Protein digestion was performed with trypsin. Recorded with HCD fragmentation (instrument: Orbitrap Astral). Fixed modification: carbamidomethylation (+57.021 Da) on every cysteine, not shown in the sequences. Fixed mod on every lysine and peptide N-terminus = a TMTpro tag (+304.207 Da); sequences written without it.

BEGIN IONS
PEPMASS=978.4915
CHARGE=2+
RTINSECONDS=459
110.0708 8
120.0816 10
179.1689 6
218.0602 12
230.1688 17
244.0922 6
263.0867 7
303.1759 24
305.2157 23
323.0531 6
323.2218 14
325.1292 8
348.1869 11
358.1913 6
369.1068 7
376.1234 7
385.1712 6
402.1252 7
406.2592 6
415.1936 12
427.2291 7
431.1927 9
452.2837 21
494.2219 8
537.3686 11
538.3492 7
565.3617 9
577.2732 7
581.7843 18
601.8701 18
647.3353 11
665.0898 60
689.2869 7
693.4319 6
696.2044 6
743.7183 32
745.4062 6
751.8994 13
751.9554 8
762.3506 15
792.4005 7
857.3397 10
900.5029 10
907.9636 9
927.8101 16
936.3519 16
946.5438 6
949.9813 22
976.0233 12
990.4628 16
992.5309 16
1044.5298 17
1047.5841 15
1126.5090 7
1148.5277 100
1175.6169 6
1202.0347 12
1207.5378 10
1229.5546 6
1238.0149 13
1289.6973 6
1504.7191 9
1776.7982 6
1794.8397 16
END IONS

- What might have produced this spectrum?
  1. FLQDGTVEGCLEQR: confident

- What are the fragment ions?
  120.0816 = imm F | 303.1759 = y2+ | 305.2157 = cleaved tag | 415.1936 = y3-NH3+ | 452.2837 = b1+ | 537.3686 = a2+ | 565.3617 = b2+ | 693.4319 = b3+ | 762.3506 = y6+ | 990.4628 = y8+ | 1047.5841 = b7-H2O+ | 1148.5277 = y10+ | 1504.7191 = y13+

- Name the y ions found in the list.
  y2, y6, y8, y10 and y13.

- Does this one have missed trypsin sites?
  None.

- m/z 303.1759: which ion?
  That peak, m/z 303.1759, is y2+: the last 2 residues (QR), charge 1+.